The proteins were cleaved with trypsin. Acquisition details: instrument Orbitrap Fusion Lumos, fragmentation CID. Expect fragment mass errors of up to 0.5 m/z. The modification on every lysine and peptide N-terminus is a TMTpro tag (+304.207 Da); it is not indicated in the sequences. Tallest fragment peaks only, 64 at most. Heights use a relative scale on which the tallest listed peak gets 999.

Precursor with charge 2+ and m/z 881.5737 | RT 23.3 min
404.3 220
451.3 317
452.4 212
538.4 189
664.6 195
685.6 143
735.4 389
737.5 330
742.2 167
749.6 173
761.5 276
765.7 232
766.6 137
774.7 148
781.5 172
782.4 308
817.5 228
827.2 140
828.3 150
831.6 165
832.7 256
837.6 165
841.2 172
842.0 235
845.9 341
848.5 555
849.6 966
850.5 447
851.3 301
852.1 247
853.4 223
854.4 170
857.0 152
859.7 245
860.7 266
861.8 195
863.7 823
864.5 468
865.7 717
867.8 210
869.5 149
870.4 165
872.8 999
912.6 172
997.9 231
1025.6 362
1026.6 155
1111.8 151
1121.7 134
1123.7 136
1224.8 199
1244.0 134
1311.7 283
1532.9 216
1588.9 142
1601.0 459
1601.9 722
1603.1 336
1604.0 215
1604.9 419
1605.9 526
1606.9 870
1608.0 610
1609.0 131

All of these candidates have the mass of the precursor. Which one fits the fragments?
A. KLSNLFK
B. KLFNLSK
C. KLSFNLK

Choice B (KLFNLSK). Matching b and y ions: 6 for A, 11 for B and 6 for C.

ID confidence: confident, 99%
Labelled peaks: y1 +K 451.3 | y2 +S 538.4 | y5 +FNL 912.6 | y6 +L 1025.6 | b1 +K 737.5 | b4 +LFN 1111.8 | b5 +L 1224.8 | b6 +S 1311.7 | b2-H2O 832.7 | precursor-H2O 2+ 872.8 | y6 isotope 1026.6